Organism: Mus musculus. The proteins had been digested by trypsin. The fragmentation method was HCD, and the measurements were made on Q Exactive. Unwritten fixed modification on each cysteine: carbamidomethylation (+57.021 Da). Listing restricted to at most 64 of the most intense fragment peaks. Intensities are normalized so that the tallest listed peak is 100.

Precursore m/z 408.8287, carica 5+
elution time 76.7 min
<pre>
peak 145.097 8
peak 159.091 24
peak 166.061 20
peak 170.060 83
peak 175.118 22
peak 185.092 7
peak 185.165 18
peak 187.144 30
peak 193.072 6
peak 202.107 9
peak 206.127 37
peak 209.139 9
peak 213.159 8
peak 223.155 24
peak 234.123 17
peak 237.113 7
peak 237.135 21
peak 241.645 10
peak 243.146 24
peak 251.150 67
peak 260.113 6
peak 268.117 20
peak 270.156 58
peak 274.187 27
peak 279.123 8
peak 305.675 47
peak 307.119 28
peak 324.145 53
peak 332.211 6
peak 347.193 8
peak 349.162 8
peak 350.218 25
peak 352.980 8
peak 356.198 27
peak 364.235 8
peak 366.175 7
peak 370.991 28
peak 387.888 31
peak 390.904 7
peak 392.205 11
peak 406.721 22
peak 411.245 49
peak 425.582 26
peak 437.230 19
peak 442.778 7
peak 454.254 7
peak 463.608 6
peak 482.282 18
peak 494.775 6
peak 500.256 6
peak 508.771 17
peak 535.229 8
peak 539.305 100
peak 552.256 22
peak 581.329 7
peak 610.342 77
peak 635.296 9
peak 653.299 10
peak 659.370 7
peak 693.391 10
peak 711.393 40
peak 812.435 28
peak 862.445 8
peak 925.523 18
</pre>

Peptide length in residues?
Its length is 18 residues.

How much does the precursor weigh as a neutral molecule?
A neutral mass of 2039.107 Da follows from (m/z − 1.00728) × 5.

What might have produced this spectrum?
WHIDTILHVLTTAGAHVR 99%

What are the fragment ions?
159.091 (immonium W) | 175.118 (y(1)) | 185.165 (VL-CO internal) | 206.127 (y(3)^2) | 209.139 (HV-CO internal) | 213.159 (VL internal) | 223.155 (HI-CO internal) | 237.135 (HV internal) | 241.645 (y(4)^2) | 251.150 (HI internal) | 270.156 (y(5)^2) | 274.187 (y(2)) | 305.675 (y(6)^2) | 324.145 (b(2)) | 347.193 (y(7)-H2O^2) | 350.218 (LHV internal) | 356.198 (y(7)^2) | 364.235 (ILH internal) | 366.175 (HID internal) | 387.888 (y(11)^3) | 406.721 (y(8)^2) | 411.245 (y(3)) | 425.582 (y(12)^3) | 437.230 (b(3)) | 482.282 (y(4)) | 508.771 (b(8)^2) | 539.305 (y(5)) | 552.256 (b(4)) | 581.329 (y(11)^2) | 610.342 (y(6)) | 635.296 (b(5)-H2O) | 653.299 (b(5)) | 711.393 (y(7)) | 812.435 (y(8)) | 925.523 (y(9))

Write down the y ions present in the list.
y1, y2, y3, y4, y5, y6, y7, y8, y9, y11 and y12.